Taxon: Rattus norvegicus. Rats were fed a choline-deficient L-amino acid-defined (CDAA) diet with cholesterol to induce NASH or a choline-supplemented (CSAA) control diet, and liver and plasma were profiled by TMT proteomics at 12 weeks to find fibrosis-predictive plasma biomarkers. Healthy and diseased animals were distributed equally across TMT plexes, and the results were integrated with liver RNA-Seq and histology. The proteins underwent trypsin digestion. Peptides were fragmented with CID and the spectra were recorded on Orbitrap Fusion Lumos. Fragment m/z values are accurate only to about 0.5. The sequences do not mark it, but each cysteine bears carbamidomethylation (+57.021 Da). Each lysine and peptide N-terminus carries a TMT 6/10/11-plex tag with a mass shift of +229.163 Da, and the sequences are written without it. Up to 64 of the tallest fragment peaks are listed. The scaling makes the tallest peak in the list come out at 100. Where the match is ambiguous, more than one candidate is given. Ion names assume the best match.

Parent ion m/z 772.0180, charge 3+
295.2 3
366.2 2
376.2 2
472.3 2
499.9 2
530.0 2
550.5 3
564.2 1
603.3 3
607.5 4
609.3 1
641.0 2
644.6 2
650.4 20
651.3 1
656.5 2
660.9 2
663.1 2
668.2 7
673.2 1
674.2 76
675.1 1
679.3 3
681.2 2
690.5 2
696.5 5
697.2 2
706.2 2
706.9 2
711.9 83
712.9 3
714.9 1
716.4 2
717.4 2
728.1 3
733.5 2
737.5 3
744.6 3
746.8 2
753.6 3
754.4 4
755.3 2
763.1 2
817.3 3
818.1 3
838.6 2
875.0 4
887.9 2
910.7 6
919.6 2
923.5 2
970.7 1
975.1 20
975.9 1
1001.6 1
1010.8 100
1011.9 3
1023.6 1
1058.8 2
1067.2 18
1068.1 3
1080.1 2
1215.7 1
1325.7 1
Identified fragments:
295.2: y2
603.3: b9^2
660.9: b10^2
696.5: b11^2
753.6: b12^2
817.3: b13^2
875.0: b14^2
910.7: b15^2
975.1: b16^2
1010.8: b17^2
1067.2: b18^2
Possible peptides: {"GSVHDFADFDANQDAEALY": "99%"}
Modified residues: only the fixed ones
Molecular formula: C99[13C]4H145N24[15N]O36
Theoretical neutral mass: 2313.0389 Da
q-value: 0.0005